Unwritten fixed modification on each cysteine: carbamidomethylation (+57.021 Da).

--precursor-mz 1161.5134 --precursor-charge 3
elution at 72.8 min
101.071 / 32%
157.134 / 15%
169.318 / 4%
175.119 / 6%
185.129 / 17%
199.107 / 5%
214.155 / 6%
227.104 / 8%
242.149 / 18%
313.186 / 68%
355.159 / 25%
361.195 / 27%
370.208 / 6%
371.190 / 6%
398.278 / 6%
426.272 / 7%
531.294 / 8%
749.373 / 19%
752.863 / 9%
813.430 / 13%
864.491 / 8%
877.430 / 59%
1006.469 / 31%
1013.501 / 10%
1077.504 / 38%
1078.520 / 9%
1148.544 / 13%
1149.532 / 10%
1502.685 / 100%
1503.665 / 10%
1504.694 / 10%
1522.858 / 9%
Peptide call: ALQLQGCTTCHVDGM(ox)EYPEQAAEGAAM(ox)AVWR, 90%
Formula: C145H224N42O50S4
Precursor mass error: +0.7 ppm
Explained intensity: 83%
Cleavages seen: 12 of 30
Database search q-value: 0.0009
Source protein: Cytosol aminopeptidase (S-Lap8, Q7K5K9)
Position in protein: 146-176
Taxon: Drosophila melanogaster
Neutral mass: 3481.518 Da
Order not shown by the fragments: A1-L2, Q5-Y17, P18-Q20, G24-A25, A26-M27, A28-V29
Labelled peaks: 1502.685 -> y14 | 313.186 -> b3 | 877.430 -> y8 | 1077.504 -> y10 | 101.071 -> imm(Q) | 1006.469 -> y9 | 361.195 -> y2 | 355.159 -> internal PEQ | 749.373 -> y6 | 242.149 -> internal LQ | 185.129 -> b2 | 157.134 -> a2 | 1148.544 -> y11 | 813.430 -> y8-CH4SO | 531.294 -> y4 | 426.272 -> b4 | 214.155 -> internal LQ-CO | 175.119 -> y1 | 370.208 -> internal QLQ

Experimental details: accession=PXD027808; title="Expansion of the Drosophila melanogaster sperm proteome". The sample was sourced from Drosophila melanogaster. Sample conditions: strain: w1118; material: sperm from seminal vesicles; time: 7 days old; medium: cornmeal medium. Digestion was done with trypsin. The instrument was Q Exactive.